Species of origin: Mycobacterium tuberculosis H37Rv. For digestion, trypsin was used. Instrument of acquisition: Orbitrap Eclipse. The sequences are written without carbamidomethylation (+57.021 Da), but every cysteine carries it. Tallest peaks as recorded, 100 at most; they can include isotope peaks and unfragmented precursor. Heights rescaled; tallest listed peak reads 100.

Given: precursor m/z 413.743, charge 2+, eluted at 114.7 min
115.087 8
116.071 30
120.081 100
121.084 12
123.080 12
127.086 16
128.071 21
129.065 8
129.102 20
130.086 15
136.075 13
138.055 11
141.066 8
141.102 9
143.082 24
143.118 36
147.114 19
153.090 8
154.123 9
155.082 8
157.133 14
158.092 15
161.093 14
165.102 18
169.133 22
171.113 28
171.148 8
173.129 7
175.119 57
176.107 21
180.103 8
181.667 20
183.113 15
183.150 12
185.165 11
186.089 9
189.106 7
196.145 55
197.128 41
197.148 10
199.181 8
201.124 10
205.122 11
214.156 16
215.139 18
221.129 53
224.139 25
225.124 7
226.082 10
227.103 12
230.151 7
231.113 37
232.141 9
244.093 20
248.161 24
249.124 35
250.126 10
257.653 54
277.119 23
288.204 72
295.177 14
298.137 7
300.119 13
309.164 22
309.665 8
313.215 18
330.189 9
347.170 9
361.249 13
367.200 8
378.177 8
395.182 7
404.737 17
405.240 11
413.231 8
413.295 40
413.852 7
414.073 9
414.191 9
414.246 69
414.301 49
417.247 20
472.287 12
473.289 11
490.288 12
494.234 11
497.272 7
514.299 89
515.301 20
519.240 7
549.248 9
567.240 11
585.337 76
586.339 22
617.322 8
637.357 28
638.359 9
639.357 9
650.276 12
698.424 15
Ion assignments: 175.119 (y1); 288.204 (y2); 417.247 (y3); 514.299 (y4); 257.653 (y4++); 585.337 (y5); 698.424 (y6); 158.092 (y1-NH3); 497.272 (y4-NH3); 224.139 (b2-H2O); 225.124 (b2-NH3); 295.177 (b3-H2O); 214.156 (a2); 404.737 (precursor-H2O++); 405.240 (precursor-H2O++ isotope); 515.301 (y4 isotope); 586.339 (y5 isotope)
Likeliest peptide: QLAPEIR, probability 99%
Modifications: none
Theoretical neutral mass: 825.4709 Da
Bonds covered: 6 of 6
Source protein: Tetratrico peptide repeat group 5 domain-containing protein (Rv1691, O33193)
Taxon: Mycobacterium tuberculosis
Observed mass: 825.471 Da
Residues whose order the peaks leave open: none